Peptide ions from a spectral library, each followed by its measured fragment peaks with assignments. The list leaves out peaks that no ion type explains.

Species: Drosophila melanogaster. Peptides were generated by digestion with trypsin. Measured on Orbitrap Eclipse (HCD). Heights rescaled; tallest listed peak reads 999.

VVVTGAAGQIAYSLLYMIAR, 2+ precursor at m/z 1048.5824
[171.149,240] a2; [173.128,54] int. VT-CO; [175.119,135] y1; [199.144,452] b2; [201.123,142] int. VT;
[230.113,127] int. TGA; [240.134,113] int. VTG-H2O; [257.125,57] int. AGQ; [258.145,73] int. VTG; [298.212,87] b3;
[299.171,70] int. GQI; [301.151,131] int. TGAA; [329.182,179] int. VTGA; [342.214,56] y3-NH3; [357.213,55] int. VVTG;
[359.241,110] y3; [381.248,46] b4-H2O; [399.261,76] b4; [490.279,120] y4; [527.318,152] b6;
[598.356,79] b7; [653.344,164] y5; [655.378,50] b8; [766.426,171] y6; [783.437,55] b9;
[879.512,92] y7; [966.542,377] y8; [1129.605,427] y9; [1200.641,999] y10; [1313.725,589] y11;
[1441.785,240] y12; [1481.791,72] y13-NH3; [1498.805,916] y13; [1569.841,543] y14; [1640.880,215] y15;
[1697.896,359] y16; [1798.947,246] y17; [1898.009,84] y18
Probability: 0.99

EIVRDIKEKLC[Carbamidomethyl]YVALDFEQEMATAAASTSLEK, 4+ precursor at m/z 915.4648
[173.092,54] int. AT; [215.139,67] a2; [230.113,60] int. AAS; [235.107,73] int. DF-CO; [240.097,139] int. EQ-H2O;
[258.109,294] int. EQ; [258.144,62] y2-H2O; [263.103,51] int. DF; [276.156,94] y2; [277.118,68] int. FE;
[389.239,99] y3; [405.177,52] int. FEQ; [458.261,168] y4-H2O; [476.271,157] y4; [577.319,160] y5;
[596.305,58] b5-NH3; [613.330,142] b5; [649.350,108] b16 3+; [664.351,488] y6; [692.883,49] b11 2+;
[726.412,90] b6; [735.388,721] y7; [741.389,99] b18 3+; [774.414,101] b12 2+; [784.074,160] b19 3+;
[806.425,999] y8; [823.950,303] b13 2+; [827.089,239] b20 3+; [827.423,419] b20 3+ isotope; [859.467,286] b14 2+;
[877.461,720] y9; [960.501,60] y10-H2O; [964.517,47] b16-H2O 2+; [973.523,695] b16 2+; [978.509,866] y10;
[983.547,57] b8; [1031.536,158] y11-H2O; [1038.045,47] b17-H2O 2+; [1047.058,459] b17 2+; [1049.546,666] y11;
[1102.575,96] b18-H2O 2+; [1111.579,591] b18 2+; [1162.578,92] y12-H2O; [1175.608,266] b19 2+; [1180.589,246] y12;
[1231.123,55] b20-H2O 2+; [1231.621,102] b20-NH3 2+; [1240.130,402] b20 2+; [1291.621,82] y13-H2O; [1305.655,87] b21 2+;
[1309.629,141] y13; [1341.168,54] b22 2+
Probability: 0.99

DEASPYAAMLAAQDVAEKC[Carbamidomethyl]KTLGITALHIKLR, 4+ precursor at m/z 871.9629
[175.119,107] y1; [185.092,99] int. SP; [217.082,450] a2; [233.128,297] int. PY-CO; [245.077,999] b2;
[261.124,259] int. PY; [316.114,634] b3; [332.161,324] int. PYA; [387.206,94] int. AAML; [403.146,216] b4;
[403.198,289] int. PYAA; [416.299,87] y3; [419.193,78] int. ASPY; [529.382,88] y4; [534.239,181] int. PYAAM;
[647.322,147] int. PYAAML; [666.441,173] y5; [779.525,119] y6; [789.118,192] y21 3+; [812.796,238] y22 3+;
[850.488,198] y23 3+; [850.565,93] y7; [876.537,155] y15 2+; [894.171,203] y24 3+; [917.849,246] y25 3+;
[941.057,86] y16 2+; [941.531,255] y26 3+; [951.610,327] y8; [976.578,177] y17 2+; [995.883,113] y27 3+;
[996.218,244] y27 3+ isotope; [1026.111,174] y18 2+; [1028.236,514] y28 3+; [1057.246,111] y29 3+; [1083.624,278] y19 2+;
[1121.716,380] y10; [1139.144,86] y20-NH3 2+; [1147.655,221] y20 2+; [1183.172,551] y21 2+; [1218.691,761] y22 2+;
[1234.799,141] y11; [1275.233,547] y23 2+; [1335.848,212] y12; [1340.753,289] y24 2+; [1376.272,264] y25 2+;
[1411.789,198] y26 2+; [1623.978,96] y14
Probability: 0.99

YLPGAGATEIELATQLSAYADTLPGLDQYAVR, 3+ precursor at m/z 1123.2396
[175.119,42] y1; [207.113,19] int. AY-CO; [226.118,25] int. PGA; [230.113,26] int. TQ; [235.107,32] int. AY;
[249.159,55] a2; [268.165,23] int. LPG; [277.155,28] b2; [283.141,28] int. PGAG; [301.150,19] int. ATQ;
[354.177,25] int. PGAGA; [357.177,24] int. LDQ; [383.192,31] int. PGLD; [502.265,18] b5; [509.768,68] y9 2+;
[630.323,31] b7; [636.345,129] y5; [751.372,68] y6; [860.413,27] b9; [921.476,69] y8;
[973.497,27] b10; [1000.520,19] y9-H2O; [1001.508,44] y9-NH3; [1018.529,999] y9; [1102.539,51] b11;
[1131.613,87] y10; [1215.622,44] b12; [1232.660,104] y11; [1268.647,19] b13-H2O; [1286.661,63] b13;
[1347.687,124] y12; [1387.716,18] b14; [1400.717,20] y13-H2O; [1418.723,94] y13; [1515.765,19] b15;
[1581.790,55] y14; [1652.821,25] y15; [1739.856,30] y16
Probability: 0.99

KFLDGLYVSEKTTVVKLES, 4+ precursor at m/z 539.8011
[217.082,222] y2-H2O; [371.228,158] int. KLE; [399.224,160] int. LDGL; [476.271,311] y4; [502.803,119] y9 2+;
[504.282,115] b4; [561.303,388] b5; [575.340,341] y5; [610.839,622] y11 2+; [646.392,225] a6;
[656.376,105] b6-H2O; [660.375,284] y12 2+; [674.387,999] b6; [809.456,108] a7; [837.449,508] b7
Probability: 0.99

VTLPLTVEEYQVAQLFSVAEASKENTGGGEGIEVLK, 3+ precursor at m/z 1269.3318
[173.128,251] a2; [183.112,553] b2-H2O; [183.149,732] int. LP-CO; [201.123,323] b2; [211.144,632] int. LP;
[215.139,155] int. TL; [260.197,212] y2; [292.129,189] int. YQ; [294.181,999] int. TLP-H2O; [296.197,431] b3-H2O;
[299.172,150] int. QVA; [312.191,722] int. TLP; [359.265,156] y3; [383.265,186] a4; [393.249,501] b4-H2O;
[411.260,417] b4; [488.307,287] y4; [540.303,408] int. PLTVE; [550.214,170] int. EEYQ; [607.380,294] b6-H2O;
[658.411,363] y6; [669.345,349] int. PLTVEE; [844.475,170] y8; [901.493,157] y9; [958.518,330] y10;
[987.999,156] y20 2+; [1173.606,503] y12; [1217.623,398] y24 2+; [1267.159,251] y25 2+; [1284.636,161] y13-H2O;
[1302.646,464] y13; [1412.716,224] y27 2+; [1413.219,422] y27 2+ isotope; [1430.742,262] y14; [1517.775,583] y15;
[1533.251,176] y29-NH3 2+; [1541.758,303] y29 2+; [1588.812,421] y16; [1591.296,165] y30 2+; [1591.799,366] y30 2+ isotope;
[1699.842,154] y17-H2O; [1717.855,301] y17; [1718.853,379] y17 isotope; [1746.875,196] y33 2+; [1788.890,759] y18;
[1887.955,230] y19; [1974.987,427] y20
Probability: 0.98